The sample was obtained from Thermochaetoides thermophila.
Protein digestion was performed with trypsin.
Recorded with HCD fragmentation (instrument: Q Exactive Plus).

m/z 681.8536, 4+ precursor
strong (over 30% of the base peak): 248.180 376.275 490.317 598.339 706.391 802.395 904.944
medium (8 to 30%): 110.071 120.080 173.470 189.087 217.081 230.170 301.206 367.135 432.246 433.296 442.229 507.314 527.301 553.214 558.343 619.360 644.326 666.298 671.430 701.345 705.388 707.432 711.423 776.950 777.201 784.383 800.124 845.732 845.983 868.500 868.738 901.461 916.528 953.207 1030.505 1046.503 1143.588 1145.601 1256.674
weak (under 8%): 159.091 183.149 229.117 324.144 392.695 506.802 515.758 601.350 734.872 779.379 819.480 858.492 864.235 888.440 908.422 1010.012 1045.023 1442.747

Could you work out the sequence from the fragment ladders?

The uncharged mass of the precursor at m/z 681.8536 (4+) is 2723.385 Da.

y ions read from the C-terminal end; the starting point is water plus a proton (19.018):
y1 376.275: +357.257 = K(+229.16)
y2 433.296: +57.021 = G
y3 490.317: +57.021 = G
y4 619.360: +129.043 = E
y5 706.391: +87.031 = S
y6 819.480: +113.089 = L/I
y7 916.528: +97.048 = P
y9 1145.601: +229.073 = a gap that fits D + N (order open)
Difference between MH+ and the last y ion: 1578.79 = unidentified residues

b ions in order from the N-terminus, measured from a proton (1.007):
b1 301.206: +300.199 = A with the terminal +229.16
b2 432.246: +131.040 = M
b4 644.326: +212.080 = a gap that fits D + P (order open)
b5 701.345: +57.019 = G
b6 802.395: +101.050 = T
b7 901.461: +99.066 = V
b8 1030.505: +129.044 = E
b9 1143.588: +113.083 = L/I
b10 1256.674: +113.086 = L/I
b11 1442.747: +186.073 = W

Given the precursor mass, the b ion at 1442.747 and the y ion at 1145.601 break bonds that are 137.05 apart: H

From these steps alone: [TMT6plex]-AM<gap 212.080>GTVELLWH<gap 229.073>PLSEGGK[TMT6plex]. Each L may be isoleucine.

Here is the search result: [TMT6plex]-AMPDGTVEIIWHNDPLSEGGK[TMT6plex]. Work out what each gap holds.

- PD: calculated 212.080, observed 212.080
- ND: calculated 229.070, observed 229.073
The peptide's calculated mass is 2723.399 Da.

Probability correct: 0.99
Identified fragments: 110.071 [imm. H], 159.091 [imm. W], 189.087 [int. SE-CO], 217.081 [int. SE], 229.117 [int. VE], 230.170 [tag ion], 301.206 [b1], 324.144 [int. WH], 367.135 [int. HND], 376.275 [y1], 432.246 [b2], 433.296 [y2], 490.317 [y3], 553.214 [int. WHND], 601.350 [y4-H2O], 619.360 [y4], 644.326 [b4], 701.345 [b5], 706.391 [y5], 734.872 [y11 2+], 784.383 [b6-H2O], 802.395 [b6], 819.480 [y6], 901.461 [b7], 904.944 [b14 2+], 916.528 [y7], 1010.012 [b16 2+], 1030.505 [b8], 1045.023 [b17-NH3 2+], 1143.588 [b9], 1145.601 [y9], 1256.674 [b10], 1442.747 [b11]